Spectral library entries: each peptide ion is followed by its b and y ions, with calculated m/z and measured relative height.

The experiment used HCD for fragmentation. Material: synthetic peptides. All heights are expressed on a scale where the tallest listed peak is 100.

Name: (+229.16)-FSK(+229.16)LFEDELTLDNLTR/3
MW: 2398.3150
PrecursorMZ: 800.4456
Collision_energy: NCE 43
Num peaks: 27
175.119 52 y1
276.167 10 y2
377.239 20 b1
389.251 7 y3
411.268 22 b3++
464.271 10 b2
467.810 20 b4++
503.294 100 y4
541.344 14 b5++
605.865 14 b6++
618.321 8 y5
663.379 63 b7++
727.900 39 b8++
731.405 8 y6
784.442 13 b9++
832.452 9 y7
834.966 6 b10++
934.613 2 b4
945.536 8 y8
949.022 7 b12++
1012.049 2 y15++
1074.579 14 y9
1113.109 2 b15++
1189.606 6 y10
1318.649 3 y11
1325.751 2 b7
1465.717 3 y12

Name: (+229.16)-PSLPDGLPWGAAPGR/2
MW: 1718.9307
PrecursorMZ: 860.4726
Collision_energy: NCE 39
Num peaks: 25
175.119 25 y1
232.140 2 y2
327.223 2 b1
329.193 36 y3
400.230 14 y4
414.255 100 b2
471.267 5 y5
527.339 60 b3
624.392 2 b4
714.368 3 y7
739.419 39 b5
796.440 22 b6
811.421 30 y8
909.524 37 b7
924.505 3 y9
981.526 99 y10
1096.553 4 y11
1192.656 2 b9
1193.606 42 y12
1249.678 2 b10
1306.690 5 y13
1320.715 3 b11
1391.752 3 b12
1393.722 3 y14
1545.826 4 b14

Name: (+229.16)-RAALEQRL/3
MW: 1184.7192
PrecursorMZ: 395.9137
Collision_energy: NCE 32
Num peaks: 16
132.102 10 y1
193.639 33 b1++
229.158 9 b2++
264.676 13 b3++
273.156 3 y4++
288.203 5 y2
321.218 24 b4++
329.698 3 y5++
385.740 100 b5++
416.262 50 y3
449.769 31 b6++
545.304 45 y4
658.388 12 y5
729.425 5 y6
770.472 2 b5
800.462 4 y7

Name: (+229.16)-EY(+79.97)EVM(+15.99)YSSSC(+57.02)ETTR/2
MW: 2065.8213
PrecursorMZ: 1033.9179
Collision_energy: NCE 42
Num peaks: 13
175.119 81 y1
276.167 27 y2
359.213 100 b1
377.214 39 y3
506.257 23 y4
602.242 36 b2
666.288 15 y5
731.285 86 b3
753.320 24 y6
830.353 49 b4
840.352 16 y7
927.384 13 y8
1090.447 17 y9

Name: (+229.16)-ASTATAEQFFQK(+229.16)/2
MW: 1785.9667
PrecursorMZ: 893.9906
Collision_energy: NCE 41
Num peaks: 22
301.207 94 b1
376.276 100 y1
388.239 74 b2
489.287 91 b3
504.334 59 y2
560.324 95 b4
651.403 59 y3
661.372 97 b5
732.409 68 b6
798.471 40 y4
861.452 94 b7
926.530 17 y5
989.510 73 b8
1055.572 9 y6
1126.609 11 y7
1136.578 20 b9
1227.657 8 y8
1283.647 8 b10
1298.694 5 y9
1399.742 3 y10
1411.706 3 b11
1486.774 3 y11